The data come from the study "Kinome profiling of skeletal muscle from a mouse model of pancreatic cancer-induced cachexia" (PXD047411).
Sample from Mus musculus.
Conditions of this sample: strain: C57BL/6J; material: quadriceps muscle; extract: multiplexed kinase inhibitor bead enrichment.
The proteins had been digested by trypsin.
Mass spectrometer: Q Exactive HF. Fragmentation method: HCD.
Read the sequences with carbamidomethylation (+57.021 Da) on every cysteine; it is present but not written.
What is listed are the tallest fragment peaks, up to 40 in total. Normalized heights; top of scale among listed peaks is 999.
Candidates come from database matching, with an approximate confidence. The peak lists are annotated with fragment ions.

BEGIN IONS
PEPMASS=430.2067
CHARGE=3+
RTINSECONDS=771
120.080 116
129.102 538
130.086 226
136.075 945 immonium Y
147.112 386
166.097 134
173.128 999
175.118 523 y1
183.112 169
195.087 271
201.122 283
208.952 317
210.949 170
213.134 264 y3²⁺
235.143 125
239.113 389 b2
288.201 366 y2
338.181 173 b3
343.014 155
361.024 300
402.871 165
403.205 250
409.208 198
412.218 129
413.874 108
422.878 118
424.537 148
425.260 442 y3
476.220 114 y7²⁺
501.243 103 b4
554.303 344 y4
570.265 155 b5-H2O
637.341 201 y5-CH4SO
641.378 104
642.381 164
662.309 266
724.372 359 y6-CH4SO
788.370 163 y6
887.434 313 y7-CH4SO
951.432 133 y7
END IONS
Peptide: HTVYSM(ox)EHIR
Confidence: 99%
Mods: oxidation on M6
Formula: C55H85N17O17S
Error: -3.7 ppm
Bonds covered: 7 of 9
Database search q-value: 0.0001
Source protein: Alpha-actinin-3 (Actn3, O88990)
Location: 718-727
Observed mass: 1287.598 Da
Order taken from the database: H1-T2, S5-M6